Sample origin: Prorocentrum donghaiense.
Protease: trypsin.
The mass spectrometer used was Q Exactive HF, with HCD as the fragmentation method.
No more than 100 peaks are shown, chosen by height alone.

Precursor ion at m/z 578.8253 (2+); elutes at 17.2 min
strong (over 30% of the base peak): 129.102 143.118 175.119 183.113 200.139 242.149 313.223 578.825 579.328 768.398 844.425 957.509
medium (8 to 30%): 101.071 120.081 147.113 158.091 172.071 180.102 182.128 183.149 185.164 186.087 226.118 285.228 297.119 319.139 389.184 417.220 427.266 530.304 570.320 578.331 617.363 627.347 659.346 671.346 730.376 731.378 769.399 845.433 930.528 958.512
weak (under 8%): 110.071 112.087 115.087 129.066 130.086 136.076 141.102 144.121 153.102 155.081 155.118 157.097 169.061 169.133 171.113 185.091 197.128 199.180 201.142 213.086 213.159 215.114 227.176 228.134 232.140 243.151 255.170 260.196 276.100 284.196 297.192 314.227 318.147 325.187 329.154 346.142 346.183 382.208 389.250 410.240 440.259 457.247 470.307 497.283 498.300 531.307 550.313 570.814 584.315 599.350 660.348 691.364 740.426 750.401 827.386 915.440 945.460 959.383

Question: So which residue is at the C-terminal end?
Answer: Arginine, written R.

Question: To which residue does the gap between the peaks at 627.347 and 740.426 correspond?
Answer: Gap: 113.079 | Match: leucine or isoleucine (L/I) | Residue mass: 113.084

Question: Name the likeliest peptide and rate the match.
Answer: AKLNAELANGR
Confidence in the match: 99%
Next best: none close

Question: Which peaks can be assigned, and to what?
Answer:
b2 200.139
y8 844.425
y9 957.509
precursor²⁺ 578.825
precursor²⁺+i 579.328
b2-NH3 183.113
b3 313.223
y1 175.119
y7 730.376
y9+i 958.512
y6 659.346
y5 530.304
y8+i 845.433
y4 417.220
b4 427.266
int(NG) 172.071
b6 627.347
a3 285.228
y1-NH3 158.091
int(NA) 186.087
b2-H2O 182.128
y7+i 731.378
b5 498.300
y2 232.140
int(LN) 228.134
a5 470.307
imm R-NH3 112.087
y5+i 531.307
b7 740.426
y3-NH3 329.154
b4-NH3 410.240
a6 599.350
y3 346.183
b3+i 314.227
y6+i 660.348
y2-NH3 215.114
b2+i 201.142

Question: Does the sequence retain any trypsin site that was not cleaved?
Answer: The enzyme failed to cut after K2, giving a count of 1.

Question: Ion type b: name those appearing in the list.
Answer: b2, b3, b4, b5, b6 and b7.